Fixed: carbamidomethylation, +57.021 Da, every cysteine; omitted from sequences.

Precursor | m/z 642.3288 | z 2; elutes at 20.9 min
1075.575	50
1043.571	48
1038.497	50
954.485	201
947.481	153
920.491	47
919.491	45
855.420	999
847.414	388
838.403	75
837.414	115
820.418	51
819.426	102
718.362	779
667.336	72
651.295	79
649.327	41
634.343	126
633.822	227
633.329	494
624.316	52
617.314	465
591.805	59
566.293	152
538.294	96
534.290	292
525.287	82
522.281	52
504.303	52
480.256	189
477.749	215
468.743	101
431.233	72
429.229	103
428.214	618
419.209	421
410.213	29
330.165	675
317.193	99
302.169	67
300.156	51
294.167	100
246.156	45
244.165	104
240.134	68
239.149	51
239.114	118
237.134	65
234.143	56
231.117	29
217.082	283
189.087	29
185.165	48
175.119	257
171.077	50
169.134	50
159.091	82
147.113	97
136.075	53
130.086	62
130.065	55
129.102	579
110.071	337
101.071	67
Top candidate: TDLVHTHYAAR
Estimated confidence: 99%
Formula: C56H86N18O17
Theoretical neutral mass: 1282.6418 Da
Share of listed intensity explained: 66%
Order not shown by the fragments: none
Annotation:
1075.575	50 "none"
1043.571	48 "none"
1038.497	50 "b9"
954.485	201 "y8"
947.481	153 "none"
920.491	47 "none"
919.491	45 "none"
855.420	999 "y7"
847.414	388 "none"
838.403	75 "none"
837.414	115 "y7-H2O"
820.418	51 "none"
819.426	102 "none"
718.362	779 "y6"
667.336	72 "b6"
651.295	79 "none"
649.327	41 "b6-H2O"
634.343	126 "none"
633.822	227 "none"
633.329	494 "none"
624.316	52 "none"
617.314	465 "y5"
591.805	59 "y10++"
566.293	152 "b5"
538.294	96 "a5"
534.290	292 "y9++"
525.287	82 "y9-H2O++"
522.281	52 "none"
504.303	52 "none"
480.256	189 "y4"
477.749	215 "y8++"
468.743	101 "y8-H2O++"
431.233	72 "none"
429.229	103 "b4"
428.214	618 "y7++"
419.209	421 "y7-H2O++"
410.213	29 "none"
330.165	675 "b3"
317.193	99 "y3"
302.169	67 "a3"
300.156	51 "none"
294.167	100 "none"
246.156	45 "y2"
244.165	104 "none"
240.134	68 "none"
239.149	51 "none"
239.114	118 "internal HT"
237.134	65 "internal VH"
234.143	56 "none"
231.117	29 "none"
217.082	283 "b2"
189.087	29 "a2"
185.165	48 "none"
175.119	257 "y1"
171.077	50 "none"
169.134	50 "none"
159.091	82 "none"
147.113	97 "none"
136.075	53 "immonium Y"
130.086	62 "none"
130.065	55 "none"
129.102	579 "none"
110.071	337 "immonium H"
101.071	67 "none"
Likely also present: RHPLEWQKPVSENSSK (3+, m/z 641.33): y1 = 147.113, y2 = 234.143, b2 = 294.167, b4 = 504.303, y6 = 651.295, b6 = 819.426, y8 = 847.414, b7 = 947.481, b8 = 1075.575

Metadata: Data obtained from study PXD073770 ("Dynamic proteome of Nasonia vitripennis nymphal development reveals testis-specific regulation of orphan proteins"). Species sampled: Nasonia vitripennis. Protease for the digest: trypsin. Analysis was carried out on Q Exactive HF.